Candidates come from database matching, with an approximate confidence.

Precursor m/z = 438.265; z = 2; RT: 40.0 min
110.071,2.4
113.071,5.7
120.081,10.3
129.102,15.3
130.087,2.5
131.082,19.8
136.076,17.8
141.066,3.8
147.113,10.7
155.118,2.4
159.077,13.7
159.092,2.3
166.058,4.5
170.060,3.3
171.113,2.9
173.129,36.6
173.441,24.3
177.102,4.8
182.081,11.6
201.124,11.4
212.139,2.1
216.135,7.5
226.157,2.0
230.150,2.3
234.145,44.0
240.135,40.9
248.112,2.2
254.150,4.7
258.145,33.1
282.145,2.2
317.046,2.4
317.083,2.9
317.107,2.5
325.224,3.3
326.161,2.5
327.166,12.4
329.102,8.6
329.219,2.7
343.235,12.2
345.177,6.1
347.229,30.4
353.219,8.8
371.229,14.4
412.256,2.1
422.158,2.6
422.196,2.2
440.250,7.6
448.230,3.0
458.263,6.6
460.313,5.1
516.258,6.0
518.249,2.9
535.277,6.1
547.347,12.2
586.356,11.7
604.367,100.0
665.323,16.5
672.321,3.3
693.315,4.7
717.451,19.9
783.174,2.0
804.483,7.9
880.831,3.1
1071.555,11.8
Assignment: ASLGLSISK
Estimated confidence: very likely
Runners-up: ASLGSLISK - long shot
Monoisotopic mass: 874.5124 Da
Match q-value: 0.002
Protein match: Zinc finger protein 565 (ZNF565, Q8N9K5)
Location: 83-91
Observed mass: 874.515 Da
Annotation for the first candidate:
  147.11 y1
  234.15 y2
  347.23 y3
  547.35 y5
  604.37 y6
  717.45 y7
  804.48 y8
  159.08 b2
  129.10 y1-H2O
  130.09 y1-NH3
  216.14 y2-H2O
  329.22 y3-H2O
  586.36 y6-H2O
  141.07 b2-H2O
  254.15 b3-H2O
  131.08 a2
  171.11 internal-LG
  173.13 internal-SL-CO
  201.12 internal-SL
  240.14 internal-SLG-H2O
  258.15 internal-SLG
  371.23 internal-SLGL

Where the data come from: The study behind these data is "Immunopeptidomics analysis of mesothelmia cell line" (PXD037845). Taxon: Homo sapiens. No protease digestion was performed before the peptides were measured. The mass spectrometer used for acquisition was Orbitrap Fusion.